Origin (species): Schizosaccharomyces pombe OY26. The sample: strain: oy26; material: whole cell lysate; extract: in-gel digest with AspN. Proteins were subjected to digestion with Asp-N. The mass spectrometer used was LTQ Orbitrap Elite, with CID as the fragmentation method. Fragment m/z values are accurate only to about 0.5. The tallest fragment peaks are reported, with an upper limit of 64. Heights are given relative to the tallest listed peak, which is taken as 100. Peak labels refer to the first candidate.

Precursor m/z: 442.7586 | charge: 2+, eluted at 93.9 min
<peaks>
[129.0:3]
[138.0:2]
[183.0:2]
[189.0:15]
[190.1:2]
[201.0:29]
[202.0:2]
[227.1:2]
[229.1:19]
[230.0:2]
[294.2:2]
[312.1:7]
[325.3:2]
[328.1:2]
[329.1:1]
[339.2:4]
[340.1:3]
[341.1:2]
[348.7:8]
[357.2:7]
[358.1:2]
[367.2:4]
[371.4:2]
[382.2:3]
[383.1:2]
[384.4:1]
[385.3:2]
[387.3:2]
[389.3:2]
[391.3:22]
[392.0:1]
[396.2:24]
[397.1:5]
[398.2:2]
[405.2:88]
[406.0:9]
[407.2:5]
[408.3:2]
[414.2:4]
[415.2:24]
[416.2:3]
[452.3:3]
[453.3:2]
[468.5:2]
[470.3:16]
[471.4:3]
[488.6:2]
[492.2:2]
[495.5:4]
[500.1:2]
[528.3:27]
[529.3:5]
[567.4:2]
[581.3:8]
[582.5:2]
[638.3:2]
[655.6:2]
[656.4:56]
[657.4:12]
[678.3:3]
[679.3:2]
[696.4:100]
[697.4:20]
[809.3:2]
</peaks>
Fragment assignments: b6 = 696.4, b7++ = 405.2, y6 = 656.4, a2 = 201.0, y5 = 528.3, y4 = 415.2, b6 isotope = 697.4, b2 = 229.1, b4 = 470.3, y2 = 189.0, y6 isotope = 657.4, b6++ = 348.7, b3 = 357.2, y5 isotope = 529.3, b3-H2O = 339.2, b6-H2O = 678.3, b4-H2O = 452.3, b4 isotope = 471.4, y4 isotope = 416.2, b5 = 567.4, y6-H2O = 638.3, b3 isotope = 358.1
Plausible peptides:
#1 DLKLPELG 0.99
Modifications: none | Calculated mass: 883.5015 Da | Bonds covered: 6 of 7 | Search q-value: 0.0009 | Species: Schizosaccharomyces pombe | Order not shown by the fragments: D1-L2